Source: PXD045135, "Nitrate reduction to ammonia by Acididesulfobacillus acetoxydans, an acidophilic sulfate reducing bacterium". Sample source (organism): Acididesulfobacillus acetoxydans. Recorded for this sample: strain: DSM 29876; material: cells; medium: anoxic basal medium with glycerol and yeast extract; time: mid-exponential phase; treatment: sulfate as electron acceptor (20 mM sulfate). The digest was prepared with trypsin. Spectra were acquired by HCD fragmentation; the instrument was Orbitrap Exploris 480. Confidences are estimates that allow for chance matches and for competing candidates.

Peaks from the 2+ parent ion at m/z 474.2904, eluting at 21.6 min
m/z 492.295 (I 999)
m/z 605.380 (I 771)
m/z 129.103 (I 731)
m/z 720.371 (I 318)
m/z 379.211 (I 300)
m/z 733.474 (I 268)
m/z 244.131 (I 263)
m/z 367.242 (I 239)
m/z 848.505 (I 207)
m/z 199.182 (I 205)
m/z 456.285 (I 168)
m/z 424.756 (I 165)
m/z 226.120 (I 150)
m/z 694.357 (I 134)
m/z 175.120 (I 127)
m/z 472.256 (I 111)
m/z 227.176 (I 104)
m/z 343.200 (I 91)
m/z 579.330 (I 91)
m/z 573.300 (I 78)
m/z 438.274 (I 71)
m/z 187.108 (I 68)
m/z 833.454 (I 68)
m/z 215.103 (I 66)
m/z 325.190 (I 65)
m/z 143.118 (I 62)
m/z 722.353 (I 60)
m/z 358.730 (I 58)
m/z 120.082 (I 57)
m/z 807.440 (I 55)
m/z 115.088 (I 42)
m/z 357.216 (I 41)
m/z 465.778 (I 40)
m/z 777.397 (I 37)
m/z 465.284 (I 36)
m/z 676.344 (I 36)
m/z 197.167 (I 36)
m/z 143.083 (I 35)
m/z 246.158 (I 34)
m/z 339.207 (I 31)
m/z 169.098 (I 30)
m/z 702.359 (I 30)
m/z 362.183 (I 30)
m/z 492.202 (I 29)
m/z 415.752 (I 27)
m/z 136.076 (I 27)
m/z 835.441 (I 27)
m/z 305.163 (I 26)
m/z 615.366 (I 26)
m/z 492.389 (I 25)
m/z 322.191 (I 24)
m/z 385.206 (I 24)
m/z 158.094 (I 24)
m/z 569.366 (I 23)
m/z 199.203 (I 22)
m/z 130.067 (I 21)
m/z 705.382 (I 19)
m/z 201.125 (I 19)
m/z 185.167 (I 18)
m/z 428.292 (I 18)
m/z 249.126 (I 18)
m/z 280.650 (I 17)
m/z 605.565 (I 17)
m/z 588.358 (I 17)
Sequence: VDKIIGFR
Confidence in the match: 99%
Not ruled out: none close
Monoisotopic mass: 946.5600 Da
Share of listed intensity explained: 65%
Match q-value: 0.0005
Protein: Thioredoxin (DEACI_2381, A0A8S0WP64)
Termini: one end was not made by the enzyme
Order not shown by the fragments: none
Explained peaks:
- y4, 492.295
- y5, 605.380
- y3, 379.211
- y6, 733.474
- internal-DK, 244.131
- y6 2+, 367.242
- y7, 848.505
- internal-II-CO, 199.182
- b4, 456.285
- y7 2+, 424.756
- y1, 175.120
- internal-II, 227.176
- b3, 343.200
- b4-H2O, 438.274
- a2, 187.108
- b2, 215.103
- b3-H2O, 325.190
- y6-NH3 2+, 358.730
- Imm-F, 120.082
- internal-DKI, 357.216
- prec-NH3 2+, 465.778
- prec-H2O 2+, 465.284
- y3-NH3, 362.183
- y7-H2O 2+, 415.752
- y2-NH3, 305.163
- y2, 322.191
- y1-NH3, 158.094
- b5, 569.366
- a4, 428.292
- y5-NH3, 588.358